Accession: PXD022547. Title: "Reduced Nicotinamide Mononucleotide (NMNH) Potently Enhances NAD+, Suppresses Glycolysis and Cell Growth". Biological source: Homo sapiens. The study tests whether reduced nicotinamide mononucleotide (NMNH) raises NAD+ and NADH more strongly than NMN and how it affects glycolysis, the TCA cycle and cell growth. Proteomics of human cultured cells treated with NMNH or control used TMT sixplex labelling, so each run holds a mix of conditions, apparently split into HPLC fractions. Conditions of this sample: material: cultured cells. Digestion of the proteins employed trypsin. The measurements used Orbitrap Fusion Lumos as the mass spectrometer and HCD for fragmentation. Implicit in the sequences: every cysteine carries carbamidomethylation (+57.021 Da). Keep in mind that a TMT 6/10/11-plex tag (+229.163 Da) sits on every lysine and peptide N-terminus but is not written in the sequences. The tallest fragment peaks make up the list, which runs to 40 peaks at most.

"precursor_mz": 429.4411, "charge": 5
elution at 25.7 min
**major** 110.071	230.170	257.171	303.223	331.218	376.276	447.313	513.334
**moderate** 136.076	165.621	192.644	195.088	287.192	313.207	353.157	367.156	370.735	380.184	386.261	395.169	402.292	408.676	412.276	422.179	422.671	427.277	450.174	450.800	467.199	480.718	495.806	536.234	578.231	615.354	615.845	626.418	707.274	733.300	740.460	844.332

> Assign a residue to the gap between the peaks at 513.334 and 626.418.
The match is leucine or isoleucine (L/I): gap 113.084, residue mass 113.084.

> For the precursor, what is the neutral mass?
2142.169 Da. Working: subtract the proton mass 1.00728 from the m/z, then multiply by 5.

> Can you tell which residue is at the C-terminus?
Residue: lysine (K).

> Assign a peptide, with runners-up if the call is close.
* TVQGSGHQEHINIHK (prob. 0.99)

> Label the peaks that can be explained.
{"110.07": "immonium H", "195.09": "int(GH)", "230.17": "whole tag", "257.17": "y2^2", "303.22": "a1", "331.22": "b1", "370.74": "y4^2", "376.28": "y1", "395.17": "int(HQE)", "402.29": "a2", "412.28": "b2-H2O", "427.28": "y5^2", "495.81": "y6^2", "513.33": "y2", "615.35": "y8-H2O^2", "615.85": "y8-NH3^2", "626.42": "y3", "740.46": "y4"}

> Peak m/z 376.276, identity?
For m/z 376.276, the assignment is y1: the last residue (K), charge 1+.

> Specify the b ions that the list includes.
b1.